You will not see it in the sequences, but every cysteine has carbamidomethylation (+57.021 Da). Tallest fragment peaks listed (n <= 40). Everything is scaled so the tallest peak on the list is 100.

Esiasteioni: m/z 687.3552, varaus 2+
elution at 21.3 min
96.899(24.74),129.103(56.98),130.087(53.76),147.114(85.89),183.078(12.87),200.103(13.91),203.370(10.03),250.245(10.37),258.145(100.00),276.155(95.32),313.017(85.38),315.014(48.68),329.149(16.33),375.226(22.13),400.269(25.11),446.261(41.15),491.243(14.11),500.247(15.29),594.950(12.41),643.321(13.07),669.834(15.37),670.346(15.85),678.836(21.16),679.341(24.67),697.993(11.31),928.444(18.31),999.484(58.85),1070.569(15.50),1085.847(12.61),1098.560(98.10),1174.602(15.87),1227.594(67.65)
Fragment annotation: 147.11 is y1 +K, 276.16 is y2 +E, 375.23 is y3 +V, 446.26 is y4 +A, 1174.60 is y10, 200.10 is b2 +AQ, 329.15 is b3 +E, 928.44 is b8, 999.48 is b9 +A, 500.25 is b9^2+, 1098.56 is b10 +V, 1227.59 is b11 +E, 129.10 is y1-H2O, 130.09 is y1-NH3, 258.15 is y2-H2O, 643.32 is y11-NH3^2+, 183.08 is b2-NH3, 491.24 is b9-H2O^2+, 678.84 is p-NH3^2+, 679.34 is p-NH3^2+ 13C
Top candidate: AQEENRTVAVEK [firm, 99%]
Share of listed intensity explained: 75%; Bond coverage: 6 of 11; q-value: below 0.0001; Protein match: Stromal interaction molecule 2 (Stim2, P83093); Residues: 272-283; Protein's organism: Mus musculus; Measured neutral mass: 1372.696 Da

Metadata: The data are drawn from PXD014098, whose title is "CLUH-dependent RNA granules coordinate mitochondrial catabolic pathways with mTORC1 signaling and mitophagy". Sample species: Mus musculus. Proteins extracted in 4% SDS, acetone precipitated, reduced/alkylated, LysC/trypsin digested, SDB-RPS StageTip desalted; Easy nLC 1000 with 50 cm C18 column, 240 min gradient, Q Exactive Plus DDA top10 HCD; MaxQuant LFQ. Recorded for this sample: material: primary hepatocytes; genotype: liver-specific Cluh knockout. Digestion enzyme: trypsin. The fragmentation method was HCD.